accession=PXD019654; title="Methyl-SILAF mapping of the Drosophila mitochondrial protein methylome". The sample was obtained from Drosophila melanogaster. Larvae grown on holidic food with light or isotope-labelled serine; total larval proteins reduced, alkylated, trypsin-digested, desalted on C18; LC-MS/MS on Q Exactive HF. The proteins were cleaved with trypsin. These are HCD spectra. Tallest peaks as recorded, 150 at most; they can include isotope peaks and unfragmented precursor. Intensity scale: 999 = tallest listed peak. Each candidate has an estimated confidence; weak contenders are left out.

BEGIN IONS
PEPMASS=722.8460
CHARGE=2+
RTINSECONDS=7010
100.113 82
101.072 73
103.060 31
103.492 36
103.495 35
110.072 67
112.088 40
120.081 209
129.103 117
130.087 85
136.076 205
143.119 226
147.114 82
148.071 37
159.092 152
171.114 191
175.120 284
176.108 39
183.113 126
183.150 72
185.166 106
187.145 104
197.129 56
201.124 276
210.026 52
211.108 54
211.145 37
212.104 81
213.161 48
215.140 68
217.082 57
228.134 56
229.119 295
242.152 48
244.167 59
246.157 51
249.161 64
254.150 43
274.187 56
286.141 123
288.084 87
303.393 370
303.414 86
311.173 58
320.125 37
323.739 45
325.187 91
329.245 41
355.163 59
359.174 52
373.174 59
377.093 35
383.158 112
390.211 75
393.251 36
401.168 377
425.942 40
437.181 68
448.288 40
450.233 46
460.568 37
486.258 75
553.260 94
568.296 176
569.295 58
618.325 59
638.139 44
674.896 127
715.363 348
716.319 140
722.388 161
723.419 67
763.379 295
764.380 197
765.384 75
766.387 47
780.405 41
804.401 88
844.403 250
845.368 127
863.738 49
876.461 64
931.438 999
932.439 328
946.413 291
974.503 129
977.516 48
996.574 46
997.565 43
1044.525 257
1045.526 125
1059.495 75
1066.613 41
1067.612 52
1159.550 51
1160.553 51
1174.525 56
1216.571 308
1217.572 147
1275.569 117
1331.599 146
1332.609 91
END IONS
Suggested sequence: LDGDISEFYMVR
Estimated confidence: confident
PTMs: none
Elemental formula: C64H97N15O21S
Bonds covered: 10 of 11
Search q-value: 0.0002
Source protein: Probable proline--tRNA ligase, mitochondrial (ProRS-m, Q86P96)
Protein positions: 93-104
Protein's organism: Drosophila melanogaster
Measured neutral mass: 1443.677 Da
Residues the ladder does not order: Y9-M10
Ions assigned:
112.088 imm(R-NH3)
120.081 imm(F)
136.076 imm(Y)
175.120 y1
201.124 a2
211.108 b2-H2O
217.082 internal-SE
229.119 b2
274.187 y2
286.141 b3
288.084 internal-DGD
373.174 a4
383.158 b4-H2O
401.168 b4
568.296 y4
569.295 y4 isotope
715.363 y5
844.403 y6
931.438 y7
932.439 y7 isotope
1044.525 y8
1045.526 y8 isotope
1159.550 y9
1160.553 y9 isotope
1216.571 y10
1217.572 y10 isotope
1331.599 y11
1332.609 y11 isotope